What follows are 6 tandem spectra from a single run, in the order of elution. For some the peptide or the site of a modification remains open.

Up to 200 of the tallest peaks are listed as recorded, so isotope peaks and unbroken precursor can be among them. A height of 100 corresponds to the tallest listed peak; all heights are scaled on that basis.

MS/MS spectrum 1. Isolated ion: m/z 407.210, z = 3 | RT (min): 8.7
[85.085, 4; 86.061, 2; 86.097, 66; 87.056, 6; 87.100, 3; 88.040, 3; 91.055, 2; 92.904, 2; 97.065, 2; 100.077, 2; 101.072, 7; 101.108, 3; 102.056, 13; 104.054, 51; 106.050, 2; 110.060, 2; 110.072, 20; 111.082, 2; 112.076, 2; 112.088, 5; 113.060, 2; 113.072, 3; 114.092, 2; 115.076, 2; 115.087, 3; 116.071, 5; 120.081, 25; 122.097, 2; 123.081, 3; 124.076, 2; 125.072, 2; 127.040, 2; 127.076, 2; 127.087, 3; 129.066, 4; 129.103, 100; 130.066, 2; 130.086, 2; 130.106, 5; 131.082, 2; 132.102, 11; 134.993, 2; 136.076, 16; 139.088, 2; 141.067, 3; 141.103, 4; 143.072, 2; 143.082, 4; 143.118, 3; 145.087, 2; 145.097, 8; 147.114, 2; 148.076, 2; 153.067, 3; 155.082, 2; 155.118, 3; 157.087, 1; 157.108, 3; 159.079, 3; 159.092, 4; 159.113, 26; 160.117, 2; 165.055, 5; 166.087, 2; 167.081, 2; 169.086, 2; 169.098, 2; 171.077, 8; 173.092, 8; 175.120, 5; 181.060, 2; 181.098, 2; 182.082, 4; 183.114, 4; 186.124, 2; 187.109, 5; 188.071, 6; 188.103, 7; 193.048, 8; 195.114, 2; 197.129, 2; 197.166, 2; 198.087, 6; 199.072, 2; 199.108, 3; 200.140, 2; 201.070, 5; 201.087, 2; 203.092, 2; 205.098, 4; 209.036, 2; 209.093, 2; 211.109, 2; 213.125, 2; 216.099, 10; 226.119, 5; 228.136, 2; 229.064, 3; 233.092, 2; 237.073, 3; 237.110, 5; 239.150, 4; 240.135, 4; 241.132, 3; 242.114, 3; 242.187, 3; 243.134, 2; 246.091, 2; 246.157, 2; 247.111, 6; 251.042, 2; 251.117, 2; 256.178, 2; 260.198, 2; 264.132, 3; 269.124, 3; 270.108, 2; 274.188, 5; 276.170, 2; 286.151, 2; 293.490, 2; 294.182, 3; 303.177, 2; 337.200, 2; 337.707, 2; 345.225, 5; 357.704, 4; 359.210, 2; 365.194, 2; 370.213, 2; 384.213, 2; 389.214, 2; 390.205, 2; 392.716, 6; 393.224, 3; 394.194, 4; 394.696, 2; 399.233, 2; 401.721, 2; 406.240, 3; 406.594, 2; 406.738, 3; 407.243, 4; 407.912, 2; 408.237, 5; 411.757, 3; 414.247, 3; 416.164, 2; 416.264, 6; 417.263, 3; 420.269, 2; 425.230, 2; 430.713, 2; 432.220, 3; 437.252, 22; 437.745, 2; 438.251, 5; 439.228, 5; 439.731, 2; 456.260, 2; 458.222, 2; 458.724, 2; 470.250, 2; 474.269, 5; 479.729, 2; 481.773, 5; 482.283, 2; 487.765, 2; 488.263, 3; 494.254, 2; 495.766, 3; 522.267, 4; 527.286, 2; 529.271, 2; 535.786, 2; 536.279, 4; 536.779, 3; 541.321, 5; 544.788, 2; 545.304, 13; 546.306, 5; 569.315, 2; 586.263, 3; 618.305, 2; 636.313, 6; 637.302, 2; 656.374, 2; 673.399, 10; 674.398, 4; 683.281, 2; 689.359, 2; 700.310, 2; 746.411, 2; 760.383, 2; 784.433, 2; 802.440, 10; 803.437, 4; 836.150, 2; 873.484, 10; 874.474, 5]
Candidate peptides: {"MNTAEKERQL": "secure"}
Formula: C49H86N16O18S; Intensity explained: 31%; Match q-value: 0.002; Protein's organism: Nitrospira moscoviensis
Peak assignments: imm L/I at 86.097, imm N at 87.056, imm L/I isotope at 87.100, imm Q at 101.072, imm K at 101.108, imm E at 102.056, imm M at 104.054, imm R-17 at 112.088, y1-18 at 114.092, y1 at 132.102, b2-17 at 229.064, y2-17 at 243.134, b2 at 246.091, y5(2+) at 337.200, y6-18(2+) at 392.716, y3-17 at 399.233, y6(2+) at 401.721, internal KER at 414.247, y3 at 416.264, y3 isotope at 417.263, y7(2+) at 437.252, internal AEKE at 458.222, y8(2+) at 487.765, y4-18 at 527.286, y9-18(2+) at 535.786, y9-17(2+) at 536.279, y9-17(2+) isotope at 536.779, y9(2+) at 544.788, y4 at 545.304, y4 isotope at 546.306, y5-17 at 656.374, y5 at 673.399, y5 isotope at 674.398, y6-18 at 784.433, y6 at 802.440, y6 isotope at 803.437, y7 at 873.484

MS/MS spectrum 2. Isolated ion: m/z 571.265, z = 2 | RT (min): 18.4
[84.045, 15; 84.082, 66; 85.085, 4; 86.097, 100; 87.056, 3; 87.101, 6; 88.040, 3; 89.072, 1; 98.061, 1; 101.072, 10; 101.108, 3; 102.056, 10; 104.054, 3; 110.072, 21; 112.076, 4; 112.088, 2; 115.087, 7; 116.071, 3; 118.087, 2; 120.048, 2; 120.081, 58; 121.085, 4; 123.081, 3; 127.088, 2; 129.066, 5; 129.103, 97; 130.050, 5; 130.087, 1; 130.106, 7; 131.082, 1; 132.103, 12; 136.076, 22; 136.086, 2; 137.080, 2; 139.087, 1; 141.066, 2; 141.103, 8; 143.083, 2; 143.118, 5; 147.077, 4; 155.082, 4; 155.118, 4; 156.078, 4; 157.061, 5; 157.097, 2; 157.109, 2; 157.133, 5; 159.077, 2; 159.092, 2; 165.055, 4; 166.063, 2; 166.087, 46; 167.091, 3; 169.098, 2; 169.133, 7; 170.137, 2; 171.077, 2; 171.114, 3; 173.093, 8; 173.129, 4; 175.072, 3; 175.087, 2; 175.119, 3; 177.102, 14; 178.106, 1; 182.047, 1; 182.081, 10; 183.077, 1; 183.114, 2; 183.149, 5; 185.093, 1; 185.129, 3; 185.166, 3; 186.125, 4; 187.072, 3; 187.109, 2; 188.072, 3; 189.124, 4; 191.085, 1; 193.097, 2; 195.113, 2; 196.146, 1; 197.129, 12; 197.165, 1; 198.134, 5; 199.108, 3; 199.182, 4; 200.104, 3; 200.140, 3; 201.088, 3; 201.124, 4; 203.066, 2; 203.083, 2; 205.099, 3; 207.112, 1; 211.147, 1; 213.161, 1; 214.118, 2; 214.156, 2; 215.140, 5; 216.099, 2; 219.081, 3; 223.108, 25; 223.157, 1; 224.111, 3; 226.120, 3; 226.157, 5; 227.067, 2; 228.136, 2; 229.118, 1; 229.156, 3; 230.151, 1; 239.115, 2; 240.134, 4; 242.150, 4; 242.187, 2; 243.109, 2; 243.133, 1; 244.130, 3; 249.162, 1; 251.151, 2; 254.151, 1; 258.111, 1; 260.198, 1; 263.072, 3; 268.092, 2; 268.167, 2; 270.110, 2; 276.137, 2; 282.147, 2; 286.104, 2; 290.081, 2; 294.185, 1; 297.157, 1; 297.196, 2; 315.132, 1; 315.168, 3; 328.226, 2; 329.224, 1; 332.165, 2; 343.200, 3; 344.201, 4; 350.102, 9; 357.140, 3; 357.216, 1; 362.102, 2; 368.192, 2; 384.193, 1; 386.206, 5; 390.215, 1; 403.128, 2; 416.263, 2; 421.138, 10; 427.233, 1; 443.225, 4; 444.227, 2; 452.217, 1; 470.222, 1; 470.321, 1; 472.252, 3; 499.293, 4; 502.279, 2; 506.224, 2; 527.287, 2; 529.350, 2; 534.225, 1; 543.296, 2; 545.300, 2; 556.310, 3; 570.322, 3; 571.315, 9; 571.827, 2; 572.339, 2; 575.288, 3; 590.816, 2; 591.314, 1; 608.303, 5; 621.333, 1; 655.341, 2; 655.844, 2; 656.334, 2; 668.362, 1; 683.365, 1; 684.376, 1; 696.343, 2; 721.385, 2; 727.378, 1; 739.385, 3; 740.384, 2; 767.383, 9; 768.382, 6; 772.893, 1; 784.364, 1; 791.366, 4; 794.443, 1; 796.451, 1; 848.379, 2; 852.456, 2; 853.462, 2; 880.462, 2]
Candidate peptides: {"SDM[Oxidation]AIKDAAGF": "uncertain"}
Peak assignments: imm K-17 at 84.082, imm K-17 isotope at 85.085, imm L/I at 86.097, imm L/I isotope at 87.101, imm D at 88.040, imm K at 101.108, imm M at 104.054, imm F at 120.081, imm F isotope at 121.085, y1 at 166.087, y1 isotope at 167.091, a2 at 175.072, internal AAG at 200.104, b2 at 203.066, y2-18 at 205.099, y2 at 223.108, y2 isotope at 224.111, internal DAA at 258.111, b3-64 at 286.104, internal DAAG at 315.132, internal KDA at 315.168, internal M[Oxidation]AI at 332.165, b3 at 350.102, b4-64 at 357.140, internal KDAA at 386.206, b4-18 at 403.128, b4 at 421.138, b5-64 at 470.222, a5 at 506.224, b5 at 534.225, y6 at 608.303, y7 at 721.385, b8 at 848.379

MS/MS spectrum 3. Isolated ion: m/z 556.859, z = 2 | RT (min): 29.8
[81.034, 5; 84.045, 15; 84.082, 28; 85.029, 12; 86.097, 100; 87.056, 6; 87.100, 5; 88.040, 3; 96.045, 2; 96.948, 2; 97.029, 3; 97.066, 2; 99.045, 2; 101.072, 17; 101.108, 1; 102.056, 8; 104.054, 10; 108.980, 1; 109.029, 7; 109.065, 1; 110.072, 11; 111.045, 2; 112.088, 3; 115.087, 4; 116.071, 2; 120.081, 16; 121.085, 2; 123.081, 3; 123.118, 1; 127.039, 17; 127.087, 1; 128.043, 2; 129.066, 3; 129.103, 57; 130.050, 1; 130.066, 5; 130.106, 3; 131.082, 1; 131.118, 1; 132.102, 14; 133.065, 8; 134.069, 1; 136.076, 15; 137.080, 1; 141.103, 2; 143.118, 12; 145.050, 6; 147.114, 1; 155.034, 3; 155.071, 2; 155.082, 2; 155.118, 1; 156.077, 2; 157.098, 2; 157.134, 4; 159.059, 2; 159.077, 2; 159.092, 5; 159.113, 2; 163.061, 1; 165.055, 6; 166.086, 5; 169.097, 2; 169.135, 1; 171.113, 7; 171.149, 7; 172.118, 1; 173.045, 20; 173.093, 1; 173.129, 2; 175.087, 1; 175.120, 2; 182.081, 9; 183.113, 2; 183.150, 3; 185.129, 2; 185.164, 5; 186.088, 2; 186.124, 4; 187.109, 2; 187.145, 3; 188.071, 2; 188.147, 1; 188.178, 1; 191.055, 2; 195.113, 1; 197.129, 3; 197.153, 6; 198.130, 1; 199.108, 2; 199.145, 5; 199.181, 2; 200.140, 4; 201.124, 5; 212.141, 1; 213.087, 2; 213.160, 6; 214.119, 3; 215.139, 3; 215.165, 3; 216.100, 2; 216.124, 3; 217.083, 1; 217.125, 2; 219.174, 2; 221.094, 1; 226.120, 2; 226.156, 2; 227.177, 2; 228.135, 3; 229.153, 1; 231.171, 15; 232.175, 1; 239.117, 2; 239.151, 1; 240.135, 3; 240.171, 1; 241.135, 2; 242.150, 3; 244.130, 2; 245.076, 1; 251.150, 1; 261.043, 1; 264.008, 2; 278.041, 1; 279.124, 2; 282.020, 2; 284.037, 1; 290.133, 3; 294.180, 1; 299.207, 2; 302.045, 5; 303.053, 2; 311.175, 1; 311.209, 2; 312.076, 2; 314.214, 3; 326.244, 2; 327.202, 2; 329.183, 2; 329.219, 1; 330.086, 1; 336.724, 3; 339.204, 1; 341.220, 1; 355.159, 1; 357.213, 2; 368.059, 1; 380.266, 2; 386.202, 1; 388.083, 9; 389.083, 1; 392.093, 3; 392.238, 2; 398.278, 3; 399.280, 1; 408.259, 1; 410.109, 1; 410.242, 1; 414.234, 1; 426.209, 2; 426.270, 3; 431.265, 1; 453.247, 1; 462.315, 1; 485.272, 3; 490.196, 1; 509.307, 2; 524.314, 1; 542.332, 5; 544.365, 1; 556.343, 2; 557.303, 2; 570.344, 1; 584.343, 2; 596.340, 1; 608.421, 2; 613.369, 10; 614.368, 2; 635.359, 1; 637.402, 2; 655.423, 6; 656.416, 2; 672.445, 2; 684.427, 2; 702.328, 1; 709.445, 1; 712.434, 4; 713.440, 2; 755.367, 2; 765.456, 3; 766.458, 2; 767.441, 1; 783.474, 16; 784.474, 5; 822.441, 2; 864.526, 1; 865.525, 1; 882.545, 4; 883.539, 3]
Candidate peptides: {"GLKVGSLQVVL": "probable"}
Formula: C51H93N13O14; Intensity explained: 35%; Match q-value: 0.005; Protein's organism: Nitrospira moscoviensis
Peak assignments: imm Q-17 at 84.045, imm K-17 at 84.082, imm L/I at 86.097, imm L/I isotope at 87.100, imm Q at 101.072, imm K at 101.108, y1 at 132.102, a2 at 143.118, b2 at 171.113, b2 isotope at 172.118, y2-18 at 213.160, internal VGS-18 at 226.120, y2 at 231.171, y2 isotope at 232.175, internal VGS at 244.130, b3 at 299.207, internal SLQ-18 at 311.175, internal QVV at 327.202, internal SLQ at 329.183, internal LQV at 341.220, internal VGSL at 357.213, b4-18 at 380.266, internal GSLQ at 386.202, b8(2+) at 392.238, b4 at 398.278, b4 isotope at 399.280, b6 at 542.332, b7-18 at 637.402, b7 at 655.423, b8-18 at 765.456, b8-18 isotope at 766.458, b8 at 783.474, b8 isotope at 784.474, b9-18 at 864.526, b9-17 at 865.525, b9 at 882.545

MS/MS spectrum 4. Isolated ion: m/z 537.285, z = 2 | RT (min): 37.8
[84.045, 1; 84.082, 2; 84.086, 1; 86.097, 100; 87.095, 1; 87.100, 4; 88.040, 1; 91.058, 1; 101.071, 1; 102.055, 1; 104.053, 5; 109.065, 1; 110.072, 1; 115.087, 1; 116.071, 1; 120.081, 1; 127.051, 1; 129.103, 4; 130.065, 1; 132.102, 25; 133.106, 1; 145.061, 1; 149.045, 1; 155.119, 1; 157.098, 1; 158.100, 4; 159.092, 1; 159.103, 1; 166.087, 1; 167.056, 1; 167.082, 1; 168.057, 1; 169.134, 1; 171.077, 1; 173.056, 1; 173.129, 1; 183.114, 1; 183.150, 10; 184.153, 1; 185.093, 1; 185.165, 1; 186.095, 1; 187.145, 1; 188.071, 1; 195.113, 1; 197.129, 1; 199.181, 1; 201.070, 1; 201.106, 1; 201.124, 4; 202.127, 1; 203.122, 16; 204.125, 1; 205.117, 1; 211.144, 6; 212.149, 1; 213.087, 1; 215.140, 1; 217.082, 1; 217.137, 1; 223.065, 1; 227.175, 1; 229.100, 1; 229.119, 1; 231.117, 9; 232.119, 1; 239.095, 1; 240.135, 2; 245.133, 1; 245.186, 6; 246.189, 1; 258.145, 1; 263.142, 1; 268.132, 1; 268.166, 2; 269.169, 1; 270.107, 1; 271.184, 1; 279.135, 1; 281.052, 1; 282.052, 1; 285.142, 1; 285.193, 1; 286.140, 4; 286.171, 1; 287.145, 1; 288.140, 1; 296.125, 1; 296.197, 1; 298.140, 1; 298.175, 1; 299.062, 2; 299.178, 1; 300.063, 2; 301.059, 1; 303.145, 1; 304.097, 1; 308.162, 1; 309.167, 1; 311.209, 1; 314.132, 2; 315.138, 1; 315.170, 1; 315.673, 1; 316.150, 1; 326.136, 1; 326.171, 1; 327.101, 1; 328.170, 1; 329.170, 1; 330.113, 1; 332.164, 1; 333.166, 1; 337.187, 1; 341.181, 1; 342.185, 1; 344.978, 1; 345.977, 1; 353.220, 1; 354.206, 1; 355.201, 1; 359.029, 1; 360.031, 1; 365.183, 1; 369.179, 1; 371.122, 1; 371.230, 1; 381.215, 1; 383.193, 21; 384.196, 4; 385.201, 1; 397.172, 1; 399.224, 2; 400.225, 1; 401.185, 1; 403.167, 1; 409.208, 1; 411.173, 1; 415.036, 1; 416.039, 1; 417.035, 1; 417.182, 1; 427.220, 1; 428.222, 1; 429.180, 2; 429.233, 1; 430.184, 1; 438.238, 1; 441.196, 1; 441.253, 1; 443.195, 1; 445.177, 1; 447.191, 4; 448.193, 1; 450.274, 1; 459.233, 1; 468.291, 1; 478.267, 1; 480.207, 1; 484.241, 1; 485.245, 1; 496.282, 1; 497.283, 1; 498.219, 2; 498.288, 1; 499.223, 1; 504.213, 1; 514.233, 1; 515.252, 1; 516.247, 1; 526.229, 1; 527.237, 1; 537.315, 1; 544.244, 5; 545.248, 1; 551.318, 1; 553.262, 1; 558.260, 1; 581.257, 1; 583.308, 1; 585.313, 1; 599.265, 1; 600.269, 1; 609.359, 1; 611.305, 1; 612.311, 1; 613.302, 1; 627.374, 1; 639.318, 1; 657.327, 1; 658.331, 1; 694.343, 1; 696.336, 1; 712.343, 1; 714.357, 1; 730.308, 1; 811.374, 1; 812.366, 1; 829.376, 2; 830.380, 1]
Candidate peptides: {"MVTDPIGDLL": "probable"}
Formula: C47H80N10O16S; Intensity explained: 78%; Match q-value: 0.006; Protein's organism: Nitrospira moscoviensis
Peak assignments: imm L/I at 86.097, imm L/I isotope at 87.100, imm D at 88.040, imm M at 104.053, y1 at 132.102, y1 isotope at 133.106, internal GD-28 at 145.061, internal GD at 173.056, internal VT-28 at 173.129, internal VT-18 at 183.114, internal PI-28 at 183.150, internal PI-28 isotope at 184.153, internal DP-28 at 185.093, internal VT at 201.124, internal VT isotope at 202.127, a2 at 203.122, a2 isotope at 204.125, internal PI at 211.144, internal PI isotope at 212.149, internal DP at 213.087, internal TD at 217.082, y2-18 at 227.175, internal DL at 229.119, b2 at 231.117, b2 isotope at 232.119, y2 at 245.186, y2 isotope at 246.189, internal PIG at 268.166, internal PIG isotope at 269.169, internal IGD at 286.140, internal IGD isotope at 287.145, internal VTD-18 at 298.140, internal VTD at 316.150, internal DPI at 326.171, b3 at 332.164, b3 isotope at 333.166, internal DPIG at 383.193, internal DPIG isotope at 384.196, internal DPIG 2nd isotope at 385.201, y4-18 at 399.224, y4-18 isotope at 400.225, internal TDPI at 427.220, internal TDPI isotope at 428.222, b4-18 at 429.180, b4-18 isotope at 430.184, b4 at 447.191, b4 isotope at 448.193, a5 at 516.247, b5-18 at 526.229, b5-18 isotope at 527.237, b5 at 544.244, b5 isotope at 545.248, y6-18 at 609.359, y6 at 627.374, b6-18 at 639.318, b6 at 657.327, b6 isotope at 658.331, b7-18 at 696.336, b7 at 714.357, b8-18 at 811.374, b8 at 829.376, b8 isotope at 830.380

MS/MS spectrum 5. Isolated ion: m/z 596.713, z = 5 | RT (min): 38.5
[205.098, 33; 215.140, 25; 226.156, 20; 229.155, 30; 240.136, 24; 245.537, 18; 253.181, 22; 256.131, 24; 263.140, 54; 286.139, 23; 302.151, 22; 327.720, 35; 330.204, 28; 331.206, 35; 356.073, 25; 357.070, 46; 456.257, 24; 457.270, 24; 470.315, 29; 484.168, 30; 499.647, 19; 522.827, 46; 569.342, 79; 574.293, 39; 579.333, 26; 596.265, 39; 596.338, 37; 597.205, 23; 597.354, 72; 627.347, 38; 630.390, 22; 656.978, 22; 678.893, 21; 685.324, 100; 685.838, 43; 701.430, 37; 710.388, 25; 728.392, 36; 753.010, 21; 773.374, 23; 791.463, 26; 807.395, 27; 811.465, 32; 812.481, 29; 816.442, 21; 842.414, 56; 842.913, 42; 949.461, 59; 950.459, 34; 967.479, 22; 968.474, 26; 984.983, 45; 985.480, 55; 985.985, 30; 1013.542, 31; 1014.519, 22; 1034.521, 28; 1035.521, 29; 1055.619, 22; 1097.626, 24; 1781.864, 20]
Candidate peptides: {"ALDRLLETVADVAKDMRDEGTRTIQY": "probable"}
Formula: C126H211N37O44S; Intensity explained: 32%; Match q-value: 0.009; Protein's organism: Nitrospira moscoviensis
Peak assignments: internal VAD at 286.139, b4 at 456.257, b5 at 569.342, y17(3+) at 656.978, y11(2+) at 685.324, b7 at 811.465, y14(2+) at 842.414, y14(2+) isotope at 842.913, y16(2+) at 949.461, y8 at 967.479, y8 isotope at 968.474, y17(2+) at 984.983, y17(2+) isotope at 985.480, y17(2+) 2nd isotope at 985.985, y18(2+) at 1034.521

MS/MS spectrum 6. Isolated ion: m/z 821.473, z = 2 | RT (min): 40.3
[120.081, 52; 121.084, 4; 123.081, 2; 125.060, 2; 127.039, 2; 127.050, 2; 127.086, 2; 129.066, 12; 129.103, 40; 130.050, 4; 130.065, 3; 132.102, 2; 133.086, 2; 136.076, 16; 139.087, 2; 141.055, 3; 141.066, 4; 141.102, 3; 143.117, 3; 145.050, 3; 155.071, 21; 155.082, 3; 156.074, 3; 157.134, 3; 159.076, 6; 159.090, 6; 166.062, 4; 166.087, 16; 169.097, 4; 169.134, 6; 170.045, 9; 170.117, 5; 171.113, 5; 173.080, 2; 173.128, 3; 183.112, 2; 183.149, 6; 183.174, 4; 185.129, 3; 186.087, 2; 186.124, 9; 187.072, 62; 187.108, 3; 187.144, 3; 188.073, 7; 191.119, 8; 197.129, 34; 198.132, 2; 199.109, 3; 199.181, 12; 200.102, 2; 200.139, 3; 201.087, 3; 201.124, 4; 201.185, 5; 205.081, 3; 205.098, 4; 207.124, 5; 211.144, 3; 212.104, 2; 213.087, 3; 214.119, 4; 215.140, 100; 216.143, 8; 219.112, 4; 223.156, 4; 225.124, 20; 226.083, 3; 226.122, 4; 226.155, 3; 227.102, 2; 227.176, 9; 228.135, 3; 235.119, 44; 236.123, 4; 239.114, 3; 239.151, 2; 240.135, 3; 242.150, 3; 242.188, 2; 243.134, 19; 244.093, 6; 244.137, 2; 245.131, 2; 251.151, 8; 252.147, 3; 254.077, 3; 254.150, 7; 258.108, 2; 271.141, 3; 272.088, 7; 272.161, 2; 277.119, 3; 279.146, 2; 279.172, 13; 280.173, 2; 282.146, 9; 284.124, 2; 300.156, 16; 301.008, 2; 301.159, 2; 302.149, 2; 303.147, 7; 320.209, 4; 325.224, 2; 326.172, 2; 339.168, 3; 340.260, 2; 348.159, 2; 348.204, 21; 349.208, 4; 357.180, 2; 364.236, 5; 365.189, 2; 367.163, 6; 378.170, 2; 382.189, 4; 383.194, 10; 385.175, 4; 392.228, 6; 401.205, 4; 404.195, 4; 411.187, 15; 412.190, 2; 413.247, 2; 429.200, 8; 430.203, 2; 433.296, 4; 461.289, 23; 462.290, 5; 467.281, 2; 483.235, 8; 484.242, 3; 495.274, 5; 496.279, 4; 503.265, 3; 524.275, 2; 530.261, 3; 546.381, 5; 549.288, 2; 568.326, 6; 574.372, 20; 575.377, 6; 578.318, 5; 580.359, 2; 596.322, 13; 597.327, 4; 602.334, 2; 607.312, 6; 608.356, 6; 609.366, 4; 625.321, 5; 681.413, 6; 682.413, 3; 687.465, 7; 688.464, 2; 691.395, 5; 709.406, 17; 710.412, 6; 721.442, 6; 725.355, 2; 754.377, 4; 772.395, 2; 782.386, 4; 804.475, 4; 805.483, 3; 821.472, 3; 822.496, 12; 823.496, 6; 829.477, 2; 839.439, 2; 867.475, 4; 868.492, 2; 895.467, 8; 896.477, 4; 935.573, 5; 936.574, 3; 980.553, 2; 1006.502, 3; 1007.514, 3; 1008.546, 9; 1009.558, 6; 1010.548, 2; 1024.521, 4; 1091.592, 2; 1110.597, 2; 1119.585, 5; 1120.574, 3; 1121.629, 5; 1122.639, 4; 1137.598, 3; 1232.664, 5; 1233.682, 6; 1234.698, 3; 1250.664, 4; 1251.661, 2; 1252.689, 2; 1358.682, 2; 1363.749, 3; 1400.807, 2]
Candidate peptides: {"EIGEITFPHIIIIF": "probable"}
Formula: C81H124N16O20; Intensity explained: 35%; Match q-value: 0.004; Protein's organism: Nitrospira moscoviensis
Peak assignments: imm F at 120.081, imm F isotope at 121.084, y1 at 166.087, a2 at 215.140, a2 isotope at 216.143, b2-18 at 225.124, b2 at 243.134, b2 isotope at 244.137, a3 at 272.161, y2 at 279.172, y2 isotope at 280.173, b3-18 at 282.146, b3 at 300.156, b3 isotope at 301.159, internal III at 340.260, internal PHI at 348.204, internal PHI isotope at 349.208, internal HII at 364.236, internal FPH at 382.189, a4 at 401.205, b4-18 at 411.187, b4-18 isotope at 412.190, b4 at 429.200, b4 isotope at 430.203, internal PHII at 461.289, internal PHII isotope at 462.290, internal TFPH at 483.235, internal TFPH isotope at 484.242, internal FPHI at 495.274, internal FPHI isotope at 496.279, b5-18 at 524.275, internal PHIII at 574.372, internal PHIII isotope at 575.377, b6-18 at 625.321, y12-18(2+) at 691.395, b7-18 at 772.395, precursor(2+) at 821.472, b9-18 at 1006.502, b9 at 1024.521, b10-18 at 1119.585, b10 at 1137.598, b11-18 at 1232.664

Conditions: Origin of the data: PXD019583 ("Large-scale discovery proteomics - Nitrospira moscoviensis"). The sample derives from Nitrospira moscoviensis. Conditions of this sample: strain: M-1; genome: NZ_CP011801.1; material: cells; medium: NOB mineral salts medium with nitrite; setting: membrane bioreactor, steady state; extract: membrane protein fraction (DDM solubilised). Enzymatic digestion was performed using chymotrypsin. Data acquired on Q Exactive.